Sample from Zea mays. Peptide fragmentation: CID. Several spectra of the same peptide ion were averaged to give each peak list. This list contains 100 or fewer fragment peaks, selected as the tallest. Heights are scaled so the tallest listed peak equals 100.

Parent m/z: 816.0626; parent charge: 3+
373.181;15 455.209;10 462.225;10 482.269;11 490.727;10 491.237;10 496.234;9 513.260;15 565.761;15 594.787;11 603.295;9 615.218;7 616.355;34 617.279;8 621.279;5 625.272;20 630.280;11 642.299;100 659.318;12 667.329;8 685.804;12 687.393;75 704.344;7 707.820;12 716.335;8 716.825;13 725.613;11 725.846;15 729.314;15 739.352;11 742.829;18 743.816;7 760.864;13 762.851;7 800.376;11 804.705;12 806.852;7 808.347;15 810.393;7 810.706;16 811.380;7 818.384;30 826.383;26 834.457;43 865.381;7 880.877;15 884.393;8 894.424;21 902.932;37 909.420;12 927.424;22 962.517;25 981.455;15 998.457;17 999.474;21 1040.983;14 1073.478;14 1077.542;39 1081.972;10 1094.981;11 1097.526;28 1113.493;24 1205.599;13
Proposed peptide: LAVDNEPSTADQQDQFAENLIK, very high, 99%
Modifications: none
Chemical formula: C104H164N28O40
Explained intensity: 60%
Bond coverage: 14 of 21
Fragment matches: 616.355 y5, 687.393 y6, 834.457 y7, 962.517 y8, 1077.542 y9, 1205.599 y10, 603.295 y10^2, 667.329 y11^2, 902.932 y16^2, 1081.972 y19^2, 513.260 b5, 642.299 b6, 739.352 b7, 826.383 b8, 927.424 b9, 998.457 b10, 1113.493 b11, 594.787 y10-17^2, 716.335 y12-17^2, 894.424 y16-17^2, 1073.478 y19-17^2, 496.234 b5-17, 625.272 b6-17, 909.420 b9-18, 981.455 b10-17, 716.825 y12-17^2+i, 999.474 b10+i